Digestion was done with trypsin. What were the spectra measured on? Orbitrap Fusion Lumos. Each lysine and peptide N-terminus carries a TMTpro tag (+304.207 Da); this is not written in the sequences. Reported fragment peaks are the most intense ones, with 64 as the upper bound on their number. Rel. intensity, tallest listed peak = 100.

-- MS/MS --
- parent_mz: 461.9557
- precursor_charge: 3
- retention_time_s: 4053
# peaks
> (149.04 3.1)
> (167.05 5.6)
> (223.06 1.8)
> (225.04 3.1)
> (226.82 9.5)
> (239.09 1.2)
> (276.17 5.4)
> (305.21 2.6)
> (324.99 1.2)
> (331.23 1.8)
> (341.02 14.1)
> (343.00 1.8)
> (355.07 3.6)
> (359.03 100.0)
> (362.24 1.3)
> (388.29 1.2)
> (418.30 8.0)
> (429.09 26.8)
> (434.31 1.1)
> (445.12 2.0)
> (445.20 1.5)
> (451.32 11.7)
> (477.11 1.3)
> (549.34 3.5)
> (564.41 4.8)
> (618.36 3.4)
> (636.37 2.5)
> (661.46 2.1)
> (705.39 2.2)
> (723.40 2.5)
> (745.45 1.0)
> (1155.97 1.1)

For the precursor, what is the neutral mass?
Applying (m/z − 1.00728) × 3 yields 1382.845 Da.

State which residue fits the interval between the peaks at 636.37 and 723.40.
The spacing comes out at 87.03. That corresponds to serine (S), residue mass 87.03.

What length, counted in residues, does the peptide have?
7 amino acid residues.

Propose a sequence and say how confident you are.
LMSSPLK
P(correct): 0.90
Lower-ranked matches: LMSSPIK (confidence 0.05)

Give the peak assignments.
305.21 -> cleaved tag; 331.23 -> y3^2+; 418.30 -> b1; 451.32 -> y1; 549.34 -> b2; 564.41 -> y2; 618.36 -> b3-H2O; 636.37 -> b3; 661.46 -> y3; 705.39 -> b4-H2O; 723.40 -> b4

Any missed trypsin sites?
Zero.

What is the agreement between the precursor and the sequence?
m/z calculated: 461.9557. Resulting error: 0.0 ppm.

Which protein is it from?
CBS domain-containing protein (Bd3203, Q6MIF6), residues 69 to 75.

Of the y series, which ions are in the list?
y1, y2 and y3.